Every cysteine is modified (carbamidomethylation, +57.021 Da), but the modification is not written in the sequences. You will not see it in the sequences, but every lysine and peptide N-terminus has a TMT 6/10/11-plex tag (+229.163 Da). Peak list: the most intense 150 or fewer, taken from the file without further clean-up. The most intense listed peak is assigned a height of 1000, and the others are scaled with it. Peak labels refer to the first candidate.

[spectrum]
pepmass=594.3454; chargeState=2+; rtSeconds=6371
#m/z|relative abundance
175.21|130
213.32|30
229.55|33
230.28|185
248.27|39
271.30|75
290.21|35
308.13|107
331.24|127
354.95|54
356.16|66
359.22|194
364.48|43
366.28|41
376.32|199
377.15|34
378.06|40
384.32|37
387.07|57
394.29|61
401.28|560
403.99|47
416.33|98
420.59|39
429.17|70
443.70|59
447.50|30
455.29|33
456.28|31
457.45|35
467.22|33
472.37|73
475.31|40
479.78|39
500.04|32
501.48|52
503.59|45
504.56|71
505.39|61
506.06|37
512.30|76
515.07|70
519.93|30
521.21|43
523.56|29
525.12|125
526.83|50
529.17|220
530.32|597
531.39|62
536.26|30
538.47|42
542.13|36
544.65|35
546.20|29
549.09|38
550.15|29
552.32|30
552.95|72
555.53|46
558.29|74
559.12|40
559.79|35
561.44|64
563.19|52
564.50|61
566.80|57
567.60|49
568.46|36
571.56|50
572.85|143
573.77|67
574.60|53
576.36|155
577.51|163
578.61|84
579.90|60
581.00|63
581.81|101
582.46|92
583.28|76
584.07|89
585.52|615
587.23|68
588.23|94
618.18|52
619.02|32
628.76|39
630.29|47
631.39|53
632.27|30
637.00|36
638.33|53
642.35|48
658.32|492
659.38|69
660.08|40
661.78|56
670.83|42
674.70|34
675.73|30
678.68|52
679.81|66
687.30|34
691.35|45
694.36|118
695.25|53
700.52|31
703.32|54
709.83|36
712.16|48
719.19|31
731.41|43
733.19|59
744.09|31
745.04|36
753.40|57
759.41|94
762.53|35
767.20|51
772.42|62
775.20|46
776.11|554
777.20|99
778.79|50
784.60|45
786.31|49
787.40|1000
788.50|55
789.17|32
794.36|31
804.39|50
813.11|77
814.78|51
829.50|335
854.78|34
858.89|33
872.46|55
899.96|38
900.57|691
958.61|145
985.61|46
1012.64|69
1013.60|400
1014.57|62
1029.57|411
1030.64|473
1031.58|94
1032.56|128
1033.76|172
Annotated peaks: 175.21 y1 +R | 401.28 y3 +LL | 530.32 y4 +E | 772.42 y6 +LE | 829.50 y7 +G | 359.22 b1 +E | 416.33 b2 +G | 529.17 b3 +L | 658.32 b4 +E | 787.40 b5 +E | 900.57 b6 +L | 1013.60 b7 +L | 642.35 y5-NH3 | 331.24 a1 | 759.41 a5 | 585.52 prec-H2O^2 | 531.39 y4 M+1 | 788.50 b5 M+1 | 1014.57 b7 M+1
Match: EGLEELLR
Match confidence: very strong, 99%
Elemental formula: C49[13C]4H91N12[15N]O17 | Monoisotopic mass: 1186.6760 Da | Cleavages seen: 7 of 7 | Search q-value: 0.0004

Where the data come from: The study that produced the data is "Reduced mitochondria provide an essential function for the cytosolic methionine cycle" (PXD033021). The biological source of the sample is Paratrimastix pyriformis. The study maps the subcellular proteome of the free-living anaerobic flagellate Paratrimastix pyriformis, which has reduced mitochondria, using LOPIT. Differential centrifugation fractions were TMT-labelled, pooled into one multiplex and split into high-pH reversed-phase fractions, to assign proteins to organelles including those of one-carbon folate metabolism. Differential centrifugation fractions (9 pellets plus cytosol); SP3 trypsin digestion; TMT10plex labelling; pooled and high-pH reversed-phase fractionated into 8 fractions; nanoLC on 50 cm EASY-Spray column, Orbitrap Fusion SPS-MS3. Digested with trypsin. Spectra were recorded on Orbitrap Fusion using CID fragmentation. Fragment tolerance: 0.5 m/z.